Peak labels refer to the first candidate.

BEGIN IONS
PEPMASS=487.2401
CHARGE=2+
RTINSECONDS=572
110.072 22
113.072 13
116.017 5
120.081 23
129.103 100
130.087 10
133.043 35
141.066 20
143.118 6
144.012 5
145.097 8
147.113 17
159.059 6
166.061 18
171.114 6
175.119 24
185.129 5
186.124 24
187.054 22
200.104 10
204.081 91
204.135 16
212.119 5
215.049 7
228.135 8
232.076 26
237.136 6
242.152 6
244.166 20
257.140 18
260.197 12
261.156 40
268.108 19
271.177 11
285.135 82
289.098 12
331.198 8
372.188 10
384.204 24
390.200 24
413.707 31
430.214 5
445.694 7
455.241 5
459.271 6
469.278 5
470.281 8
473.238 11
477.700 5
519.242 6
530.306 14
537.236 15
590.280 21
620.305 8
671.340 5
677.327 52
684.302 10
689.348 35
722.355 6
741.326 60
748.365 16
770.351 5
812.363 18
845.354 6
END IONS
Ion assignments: 147.113 is y_1; 204.135 is y_2; 390.200 is y_3; 519.242 is y_4; 590.280 is y_5; 689.348 is y_6; 413.707 is y_7++; 285.135 is b_2; 384.204 is b_3; 455.241 is b_4; 770.351 is b_6; 129.103 is y_1-H2O; 130.087 is y_1-NH3; 186.124 is y_2-H2O; 372.188 is y_3-H2O; 671.340 is y_6-H2O; 257.140 is a_2; 110.072 is imm(H); 120.081 is imm(F)
Call: FHVAEE(+57.02)GK (more likely than not, 75%)
Neutral mass: 972.466 Da

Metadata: Origin (species): Danio rerio. Experimental condition: material: gastrointestinal tract. Digestion of the proteins employed trypsin. Instrument: Q Exactive HF (fragmentation by HCD).